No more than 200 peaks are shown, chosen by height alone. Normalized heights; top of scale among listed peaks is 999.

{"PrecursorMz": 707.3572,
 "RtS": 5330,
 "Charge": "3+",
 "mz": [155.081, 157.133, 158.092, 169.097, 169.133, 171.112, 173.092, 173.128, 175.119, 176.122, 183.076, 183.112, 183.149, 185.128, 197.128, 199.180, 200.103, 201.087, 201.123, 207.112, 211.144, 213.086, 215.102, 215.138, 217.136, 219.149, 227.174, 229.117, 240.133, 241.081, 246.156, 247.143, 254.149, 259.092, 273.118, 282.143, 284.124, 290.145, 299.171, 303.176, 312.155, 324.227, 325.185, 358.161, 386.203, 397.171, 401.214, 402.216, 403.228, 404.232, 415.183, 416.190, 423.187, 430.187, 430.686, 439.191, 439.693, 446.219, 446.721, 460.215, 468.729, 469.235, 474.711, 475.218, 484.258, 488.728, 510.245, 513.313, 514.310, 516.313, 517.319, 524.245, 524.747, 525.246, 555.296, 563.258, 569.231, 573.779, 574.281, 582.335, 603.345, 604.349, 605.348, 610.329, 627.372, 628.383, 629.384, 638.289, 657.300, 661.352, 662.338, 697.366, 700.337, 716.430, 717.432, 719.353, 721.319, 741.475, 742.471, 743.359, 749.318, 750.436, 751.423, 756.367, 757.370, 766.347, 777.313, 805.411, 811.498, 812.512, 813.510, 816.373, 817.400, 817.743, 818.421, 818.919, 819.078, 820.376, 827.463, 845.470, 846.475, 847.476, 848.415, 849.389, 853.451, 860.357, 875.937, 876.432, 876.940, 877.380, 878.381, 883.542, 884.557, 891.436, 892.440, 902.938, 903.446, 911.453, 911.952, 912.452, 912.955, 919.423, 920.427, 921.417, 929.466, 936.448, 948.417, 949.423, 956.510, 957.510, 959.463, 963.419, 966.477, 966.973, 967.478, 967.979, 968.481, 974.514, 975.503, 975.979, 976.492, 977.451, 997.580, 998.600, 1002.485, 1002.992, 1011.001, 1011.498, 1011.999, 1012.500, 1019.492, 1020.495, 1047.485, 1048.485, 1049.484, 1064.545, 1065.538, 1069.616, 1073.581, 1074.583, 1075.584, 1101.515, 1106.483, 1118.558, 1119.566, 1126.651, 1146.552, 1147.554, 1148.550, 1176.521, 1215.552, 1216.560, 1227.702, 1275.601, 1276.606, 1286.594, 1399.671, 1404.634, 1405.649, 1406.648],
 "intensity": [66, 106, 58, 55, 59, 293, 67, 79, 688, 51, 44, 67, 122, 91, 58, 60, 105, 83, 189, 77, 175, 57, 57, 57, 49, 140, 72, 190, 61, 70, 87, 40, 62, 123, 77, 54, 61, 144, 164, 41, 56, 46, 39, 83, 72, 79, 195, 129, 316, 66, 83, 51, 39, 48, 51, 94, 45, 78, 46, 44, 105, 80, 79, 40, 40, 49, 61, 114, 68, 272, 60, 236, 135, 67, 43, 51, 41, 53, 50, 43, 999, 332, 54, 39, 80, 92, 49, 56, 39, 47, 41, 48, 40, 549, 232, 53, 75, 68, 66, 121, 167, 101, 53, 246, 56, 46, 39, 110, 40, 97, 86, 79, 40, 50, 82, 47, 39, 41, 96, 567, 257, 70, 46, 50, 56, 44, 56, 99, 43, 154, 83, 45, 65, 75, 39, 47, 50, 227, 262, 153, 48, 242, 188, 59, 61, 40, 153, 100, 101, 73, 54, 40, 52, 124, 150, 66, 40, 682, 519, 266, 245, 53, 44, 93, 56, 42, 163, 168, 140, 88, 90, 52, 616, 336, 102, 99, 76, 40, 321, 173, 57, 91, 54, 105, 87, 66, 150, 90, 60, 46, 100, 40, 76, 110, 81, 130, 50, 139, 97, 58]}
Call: VAQADRDYQVEEISLIDR
Assignment confidence: 0.99
Close rivals: n/a
Mods: none
Molecular formula: C90H146N26O33
Bond coverage: 16 of 17
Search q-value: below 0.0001
Source protein: Co-chaperone DjlA N-terminal domain-containing protein (SPO1310, Q5LTV2)
Annotated peaks: y1 at 175.119; y2 at 290.145; y3 at 403.228; y4 at 516.313; y5 at 603.345; y6 at 716.430; y7 at 845.470; y8 at 974.514; y9 at 1073.581; y13++ at 818.421; y14++ at 875.937; y15++ at 911.453; y17++ at 1011.001; b2 at 171.112; b3 at 299.171; b7 at 756.367; b8 at 919.423; b8++ at 460.215; b9 at 1047.485; b9++ at 524.245; b10 at 1146.552; b10++ at 573.779; b11 at 1275.601; b12 at 1404.634; y1-NH3 at 158.092; y2-NH3 at 273.118; y3-NH3 at 386.203; y7-H2O at 827.463; y8-H2O at 956.510; y15-NH3++ at 902.938; y16-H2O++ at 966.477; y16-NH3++ at 966.973; y17-NH3++ at 1002.485; b3-NH3 at 282.143; a8 at 891.436; a9 at 1019.492; a10 at 1118.558; int. IS-CO at 173.128; int. IS-H2O at 183.112; int. LI-CO at 199.180; int. AQ at 200.103; int. IS at 201.123; int. LI at 227.174; int. VE at 229.117; int. EE-H2O at 241.081; int. EE at 259.092; int. VEE at 358.161; int. RDYQ at 563.258; y1 13C at 176.122; y3 13C at 404.232; y4 13C at 517.319; b9++ 13C at 524.747; b9++ 13C2 at 525.246; b10++ 13C at 574.281; y5 13C at 604.349; y5 13C2 at 605.348; y6 13C at 717.432; b7 13C at 757.370; y13++ 13C at 818.919; y7 13C at 846.475; y7 13C2 at 847.476; y14++ 13C at 876.432; y14++ 13C2 at 876.940; a8 13C at 892.440; y15-NH3++ 13C at 903.446; y15++ 13C at 911.952; y15++ 13C2 at 912.452; y15++ 13C3 at 912.955; b8 13C at 920.427; y8-H2O 13C at 957.510; y16-NH3++ 13C at 967.478; y16-NH3++ 13C2 at 967.979; y16-NH3++ 13C3 at 968.481; y17-NH3++ 13C at 1002.992; y17++ 13C at 1011.498; y17++ 13C2 at 1011.999; y17++ 13C3 at 1012.500; a9 13C at 1020.495; b9 13C at 1048.485; b9 13C2 at 1049.484; y9 13C at 1074.583; y9 13C2 at 1075.584; a10 13C at 1119.566; b10 13C at 1147.554; b10 13C2 at 1148.550; b11 13C at 1276.606; b12 13C at 1405.649; b12 13C2 at 1406.648

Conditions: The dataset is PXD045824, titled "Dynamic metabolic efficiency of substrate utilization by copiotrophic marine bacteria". Species in the dataset: Alteromonas macleodii and Ruegeria pomeroyi DSS-3. Conditions of this sample: strain: DSS-3; material: cells; medium: acetate. The enzyme used for digestion was trypsin. The spectra were recorded on Orbitrap Fusion.